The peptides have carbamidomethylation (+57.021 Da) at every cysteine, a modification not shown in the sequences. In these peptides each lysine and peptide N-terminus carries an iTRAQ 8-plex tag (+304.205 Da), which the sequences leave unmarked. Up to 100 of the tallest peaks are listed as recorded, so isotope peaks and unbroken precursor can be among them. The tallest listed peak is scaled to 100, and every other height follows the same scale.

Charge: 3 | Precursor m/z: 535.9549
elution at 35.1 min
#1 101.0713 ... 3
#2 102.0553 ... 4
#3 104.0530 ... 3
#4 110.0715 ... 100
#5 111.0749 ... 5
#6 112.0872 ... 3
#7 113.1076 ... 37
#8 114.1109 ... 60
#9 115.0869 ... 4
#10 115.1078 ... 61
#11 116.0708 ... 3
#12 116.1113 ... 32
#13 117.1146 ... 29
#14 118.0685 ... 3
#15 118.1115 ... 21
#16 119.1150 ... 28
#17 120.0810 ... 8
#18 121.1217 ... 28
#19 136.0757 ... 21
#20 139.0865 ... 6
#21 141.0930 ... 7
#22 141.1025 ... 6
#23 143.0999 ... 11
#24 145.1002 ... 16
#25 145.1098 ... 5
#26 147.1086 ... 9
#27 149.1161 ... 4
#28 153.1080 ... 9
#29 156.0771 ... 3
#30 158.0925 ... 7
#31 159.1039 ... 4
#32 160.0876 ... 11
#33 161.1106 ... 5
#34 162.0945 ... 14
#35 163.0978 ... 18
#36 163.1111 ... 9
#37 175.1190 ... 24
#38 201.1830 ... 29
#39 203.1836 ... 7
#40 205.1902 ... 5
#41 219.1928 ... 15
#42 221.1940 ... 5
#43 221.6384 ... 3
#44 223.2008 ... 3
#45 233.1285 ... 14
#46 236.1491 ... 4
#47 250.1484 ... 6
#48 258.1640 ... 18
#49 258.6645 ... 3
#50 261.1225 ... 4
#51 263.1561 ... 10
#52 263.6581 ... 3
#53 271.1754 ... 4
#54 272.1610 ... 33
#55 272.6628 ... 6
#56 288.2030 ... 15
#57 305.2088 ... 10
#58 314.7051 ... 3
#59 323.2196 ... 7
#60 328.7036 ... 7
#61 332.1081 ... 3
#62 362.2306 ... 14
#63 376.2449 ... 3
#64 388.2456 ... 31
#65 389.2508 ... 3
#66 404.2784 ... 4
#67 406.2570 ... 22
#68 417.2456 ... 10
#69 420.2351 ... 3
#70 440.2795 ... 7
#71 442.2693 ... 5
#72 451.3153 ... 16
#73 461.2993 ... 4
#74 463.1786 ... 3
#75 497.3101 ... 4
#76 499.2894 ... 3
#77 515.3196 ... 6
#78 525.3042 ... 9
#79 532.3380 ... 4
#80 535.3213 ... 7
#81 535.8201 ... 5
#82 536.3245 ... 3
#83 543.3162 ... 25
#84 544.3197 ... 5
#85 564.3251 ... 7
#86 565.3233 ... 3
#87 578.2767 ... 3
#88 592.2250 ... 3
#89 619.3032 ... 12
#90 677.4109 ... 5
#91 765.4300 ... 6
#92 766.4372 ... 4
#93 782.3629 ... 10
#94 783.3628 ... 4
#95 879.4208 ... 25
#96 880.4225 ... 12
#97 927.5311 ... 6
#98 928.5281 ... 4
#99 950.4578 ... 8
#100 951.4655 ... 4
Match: THLAPYSDELR (secure, 99%)
Modified residues: only the fixed ones
Formula: C64[13C]7H112N19[15N]O22
Mass error: -2.3 ppm
Bond coverage: 9 of 10
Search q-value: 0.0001
Precursor neutral mass: 1604.843 Da
Order not shown by the fragments: S7-D8
Interpreted peaks: 110.0715 Imm-H, 115.1078 reporter, 114.1109 reporter, 113.1076 reporter, 272.1610 b2++, 116.1113 reporter, 117.1146 reporter, 119.1150 reporter, 121.1217 reporter, 543.3162 b2, 879.4208 y7, 175.1190 y1, 406.2570 b1, 136.0757 Imm-Y, 118.1115 reporter, 288.2030 y2, 233.1285 internal PY-CO, 619.3032 y5, 880.4225 y7 M+1, 417.2456 y3, 263.1561 b2-H2O++, 305.2088 whole tag, 782.3629 y6, 525.3042 b2-H2O, 950.4578 y8, 158.0925 y1-NH3, 328.7036 b3++, 272.6628 b2++ M+1, 515.3196 a2, 544.3197 b2 M+1, 111.0749 Imm-H M+1, 271.1754 y2-NH3, 102.0553 Imm-E, 261.1225 internal PY, 783.3628 y6 M+1, 951.4655 y8 M+1, 332.1081 internal SDE, 463.1786 internal PYSD, 112.0872 Imm-R-NH3, 263.6581 b2-H2O++ M+1, 592.2250 internal PYSDE

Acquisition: The sample derives from Homo sapiens. Sample conditions: material: uterosacral ligament connective tissue. The protein sample was treated with trypsin for digestion. Instrument | Q Exactive.